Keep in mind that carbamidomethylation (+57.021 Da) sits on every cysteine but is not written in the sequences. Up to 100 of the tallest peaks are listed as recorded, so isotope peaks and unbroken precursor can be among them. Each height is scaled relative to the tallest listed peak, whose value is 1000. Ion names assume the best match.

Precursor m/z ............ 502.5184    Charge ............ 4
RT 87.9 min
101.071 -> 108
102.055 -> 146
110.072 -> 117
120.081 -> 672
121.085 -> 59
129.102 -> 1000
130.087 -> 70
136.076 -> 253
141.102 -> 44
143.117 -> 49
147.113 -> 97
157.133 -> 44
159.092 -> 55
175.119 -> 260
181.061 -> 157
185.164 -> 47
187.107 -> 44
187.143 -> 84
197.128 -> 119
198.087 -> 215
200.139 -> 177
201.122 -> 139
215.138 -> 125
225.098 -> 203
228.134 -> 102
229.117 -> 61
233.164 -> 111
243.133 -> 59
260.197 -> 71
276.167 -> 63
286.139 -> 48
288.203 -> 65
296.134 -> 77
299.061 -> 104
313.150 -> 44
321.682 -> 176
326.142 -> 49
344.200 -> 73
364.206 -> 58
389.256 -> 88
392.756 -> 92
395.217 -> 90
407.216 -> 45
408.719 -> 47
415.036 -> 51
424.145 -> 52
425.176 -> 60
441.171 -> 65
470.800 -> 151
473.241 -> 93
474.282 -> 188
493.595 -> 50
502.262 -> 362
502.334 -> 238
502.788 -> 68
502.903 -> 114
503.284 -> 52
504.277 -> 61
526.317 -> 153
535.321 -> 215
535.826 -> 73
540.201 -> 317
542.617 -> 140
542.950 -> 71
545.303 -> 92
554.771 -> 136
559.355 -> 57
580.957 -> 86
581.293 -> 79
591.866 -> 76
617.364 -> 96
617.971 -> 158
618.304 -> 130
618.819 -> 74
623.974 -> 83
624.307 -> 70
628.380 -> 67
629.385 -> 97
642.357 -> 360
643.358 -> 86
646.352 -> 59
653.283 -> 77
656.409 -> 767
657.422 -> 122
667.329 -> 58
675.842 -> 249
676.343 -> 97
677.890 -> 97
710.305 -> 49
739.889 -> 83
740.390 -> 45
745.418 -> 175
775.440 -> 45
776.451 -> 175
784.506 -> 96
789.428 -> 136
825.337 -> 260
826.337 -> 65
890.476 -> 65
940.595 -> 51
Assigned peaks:
656.409 y6
540.201 b5
175.119 y1
825.337 b8
535.321 y10^2
225.098 b2
526.317 y10-H2O^2
470.800 y9^2
102.055 imm. E
110.072 imm. H
677.890 y13^2
784.506 y7
392.756 y7^2
389.256 y3
296.134 b3
653.283 b6
591.866 y11^2
535.826 y10^2+i
826.337 b8+i
276.167 y2
425.176 b4
667.329 b13-H2O^2
559.355 y5
940.595 y9
710.305 b7
286.139 int DLG
Best hit: SHAEDLGN(+0.98)LEGVKPAVLTR, probability 99%
Modifications: deamidation on N8; Elemental formula: C86H143N25O30; Monoisotopic mass: 2006.0433 Da; Share of listed intensity explained: 29%; Protein: Band 3 anion transport protein (Slc4a1, P04919); Position in protein: 176-194; Taxon: Mus musculus; Observed mass: 2006.044 Da

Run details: The sample was prepared from Mus musculus. Sample details: genotype: wild type; material: lung; extract: integral membrane fraction (carbonate-extracted); time: adult. Proteins were proteolysed with trypsin.